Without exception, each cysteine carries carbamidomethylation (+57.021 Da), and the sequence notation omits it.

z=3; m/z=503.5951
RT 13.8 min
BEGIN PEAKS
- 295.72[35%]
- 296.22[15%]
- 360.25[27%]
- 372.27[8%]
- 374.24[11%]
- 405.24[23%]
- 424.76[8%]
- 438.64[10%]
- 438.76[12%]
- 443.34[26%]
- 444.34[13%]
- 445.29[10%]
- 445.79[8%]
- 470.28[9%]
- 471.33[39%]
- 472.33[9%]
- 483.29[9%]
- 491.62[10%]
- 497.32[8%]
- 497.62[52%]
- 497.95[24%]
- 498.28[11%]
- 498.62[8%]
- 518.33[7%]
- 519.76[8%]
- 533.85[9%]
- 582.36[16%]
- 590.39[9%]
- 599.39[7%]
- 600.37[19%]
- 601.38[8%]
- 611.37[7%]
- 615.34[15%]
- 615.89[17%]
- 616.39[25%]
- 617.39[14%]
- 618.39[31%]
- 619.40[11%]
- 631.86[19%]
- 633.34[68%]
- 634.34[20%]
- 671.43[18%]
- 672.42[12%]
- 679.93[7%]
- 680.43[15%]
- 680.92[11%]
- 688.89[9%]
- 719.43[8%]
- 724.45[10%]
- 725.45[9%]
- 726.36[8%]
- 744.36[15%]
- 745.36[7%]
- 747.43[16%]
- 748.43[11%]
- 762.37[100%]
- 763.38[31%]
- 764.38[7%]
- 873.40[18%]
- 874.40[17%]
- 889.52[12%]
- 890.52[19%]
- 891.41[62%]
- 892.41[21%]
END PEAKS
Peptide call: RKSVFEEEVRET (99%)
Molecular formula: C64H105N19O23
Backbone bonds with an ion: 6 of 11
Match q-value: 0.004
Organism: Homo sapiens
Precursor neutral mass: 1507.763 Da
Order not fixed by the main ion series: R1-S3, E8-V9, R10-T12
Ions assigned: 372.27: b(3)+ | 374.24: b(6)++ | 405.24: y(3)+ | 438.76: b(7)++ | 443.34: a(4)+ | 471.33: b(4)+ | 472.33: b(4)+ 13C | 497.62: prec-H2O+++ | 519.76: y(8)++ | 590.39: a(5)+ | 600.37: b(5)-H2O+ | 615.34: y(5)-H2O+ | 618.39: b(5)+ | 619.40: b(5)+ 13C | 633.34: y(5)+ | 634.34: y(5)+ 13C | 747.43: b(6)+ | 762.37: y(6)+ | 763.38: y(6)+ 13C | 891.41: y(7)+ | 892.41: y(7)+ 13C

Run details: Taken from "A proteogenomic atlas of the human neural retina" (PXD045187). Source species: Homo sapiens. Sample details: material: neural retina; clinical group: healthy (no visual impairment). Digestion: chymotrypsin. Which instrument? timsTOF Pro 2. Low-resolution MS/MS; allow 0.5 m/z on fragment masses.